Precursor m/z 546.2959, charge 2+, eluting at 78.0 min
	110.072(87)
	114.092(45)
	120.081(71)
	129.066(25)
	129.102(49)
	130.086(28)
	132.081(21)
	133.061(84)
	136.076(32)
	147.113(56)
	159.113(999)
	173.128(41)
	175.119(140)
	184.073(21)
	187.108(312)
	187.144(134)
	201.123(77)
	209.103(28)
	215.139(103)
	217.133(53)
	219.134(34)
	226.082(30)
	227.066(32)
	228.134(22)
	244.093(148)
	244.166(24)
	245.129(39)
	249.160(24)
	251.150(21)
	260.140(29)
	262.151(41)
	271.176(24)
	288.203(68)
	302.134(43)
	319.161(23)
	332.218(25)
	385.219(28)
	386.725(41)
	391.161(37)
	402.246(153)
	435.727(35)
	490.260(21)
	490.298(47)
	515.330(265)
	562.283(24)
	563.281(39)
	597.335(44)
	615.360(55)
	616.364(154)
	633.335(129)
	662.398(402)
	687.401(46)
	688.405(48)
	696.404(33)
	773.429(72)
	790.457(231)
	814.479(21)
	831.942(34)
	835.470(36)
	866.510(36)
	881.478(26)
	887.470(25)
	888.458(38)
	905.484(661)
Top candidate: SVDQFLNIR (0.99)
Formula: C48H78N14O15
Calculated monoisotopic mass: 1090.5771 Da
Precursor error: +0.1 ppm
Backbone bonds with an ion: 7 of 8
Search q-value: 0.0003
Source protein: U6 snrna-associated sm-like protein lsm2 (A0A0F7SJU2)
Protein positions: 31-39
Annotation: immonium F 120.08, a2 159.11, y1 175.12, b2 187.11, int LN 228.13, int DQ 244.09, y2-NH3 271.18, y2 288.20, b3 302.13, y3-NH3 385.22, int DQF 391.16, y3 402.25, y4 515.33, y5 662.40, y6-NH3 773.43, y6 790.46, y7-H2O 887.47, y7-NH3 888.46, y7 905.48

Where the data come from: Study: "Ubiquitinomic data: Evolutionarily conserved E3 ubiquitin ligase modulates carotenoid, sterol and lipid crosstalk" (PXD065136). In terms of species, the sample is from Phaffia rhodozyma. Sample details: strain: CBS 6938; material: cells; time: 12 h culture; extract: K-ε-GG ubiquitin remnant peptide enrichment. enzyme=trypsin. The peptide ions were fragmented by HCD; the mass spectrometer was Q Exactive HF-X.